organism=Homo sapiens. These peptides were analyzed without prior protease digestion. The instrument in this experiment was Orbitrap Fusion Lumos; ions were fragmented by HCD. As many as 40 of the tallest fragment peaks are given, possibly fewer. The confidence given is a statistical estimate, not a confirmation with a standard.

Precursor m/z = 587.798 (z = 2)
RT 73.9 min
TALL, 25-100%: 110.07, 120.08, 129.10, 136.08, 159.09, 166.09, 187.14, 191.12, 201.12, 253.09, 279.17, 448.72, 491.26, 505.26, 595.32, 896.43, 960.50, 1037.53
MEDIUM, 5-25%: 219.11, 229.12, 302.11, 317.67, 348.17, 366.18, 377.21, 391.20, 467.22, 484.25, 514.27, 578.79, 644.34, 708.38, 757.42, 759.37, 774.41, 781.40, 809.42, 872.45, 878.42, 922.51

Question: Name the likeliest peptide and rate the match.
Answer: HDLTKWDLF 0.99

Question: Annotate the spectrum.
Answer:
- 110.07: immonium H
- 253.09: b(2)
- 448.72: b(7) 2+
- 505.26: b(8) 2+
- 120.08: immonium F
- 159.09: immonium W
- 896.43: b(7)
- 1037.53: y(8)
- 201.12: int. DL-CO
- 595.32: b(5)
- 279.17: y(2)
- 166.09: y(1)
- 366.18: b(3)
- 922.51: y(7)
- 467.22: b(4)
- 229.12: int. DL
- 878.42: b(7)-H2O
- 348.17: b(3)-H2O
- 391.20: b(6) 2+
- 781.40: b(6)
- 809.42: y(6)
- 302.11: int. WD
- 578.79: precursor-H2O 2+
- 708.38: y(5)

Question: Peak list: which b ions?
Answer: b2, b3, b4, b5, b6, b7 and b8.